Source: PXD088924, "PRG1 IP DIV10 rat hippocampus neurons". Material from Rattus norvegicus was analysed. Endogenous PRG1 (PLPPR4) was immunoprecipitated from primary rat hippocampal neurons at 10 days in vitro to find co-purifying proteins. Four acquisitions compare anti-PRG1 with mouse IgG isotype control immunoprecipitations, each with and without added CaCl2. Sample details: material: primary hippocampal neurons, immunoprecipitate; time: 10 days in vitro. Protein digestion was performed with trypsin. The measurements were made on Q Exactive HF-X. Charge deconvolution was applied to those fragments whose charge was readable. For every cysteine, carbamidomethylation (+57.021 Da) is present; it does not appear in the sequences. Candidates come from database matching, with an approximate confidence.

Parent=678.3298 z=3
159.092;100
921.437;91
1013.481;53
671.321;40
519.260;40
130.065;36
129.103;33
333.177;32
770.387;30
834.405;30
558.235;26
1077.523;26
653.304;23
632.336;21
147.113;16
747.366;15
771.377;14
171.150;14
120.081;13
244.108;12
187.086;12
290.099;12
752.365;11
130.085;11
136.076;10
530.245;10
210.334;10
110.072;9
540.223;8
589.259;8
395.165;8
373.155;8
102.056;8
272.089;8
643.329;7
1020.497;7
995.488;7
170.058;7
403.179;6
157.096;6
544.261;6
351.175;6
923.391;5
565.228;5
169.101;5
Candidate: EGAHYLVWGVSSDLWGEK
Probability: 99%
Mods: none | Molecular formula: C94H133N23O28 | Precursor mass error: -0.7 ppm | Share of listed intensity explained: 80% | Bond coverage: 13 of 17 | Source protein: Complement C3 (C3, Q2UVX4) | Neutral mass: 2031.968 Da
Annotated peaks:
a1: 102.06
immonium H: 110.07
y1-H2O: 129.10
y1-NH3: 130.09
immonium Y: 136.08
y1: 147.11
int GV: 157.10
immonium W: 159.09
int WG: 244.11
int SSD-H2O: 272.09
int SSD: 290.10
y3: 333.18
b4: 395.17
y4: 519.26
b5-H2O: 540.22
b5: 558.24
y5: 632.34
b6-H2O: 653.30
b6: 671.32
y6: 747.37
b7-H2O: 752.37
b7: 770.39
y7: 834.41
y8: 921.44
b9-H2O: 995.49
b9: 1013.48
y9: 1020.50
y10: 1077.52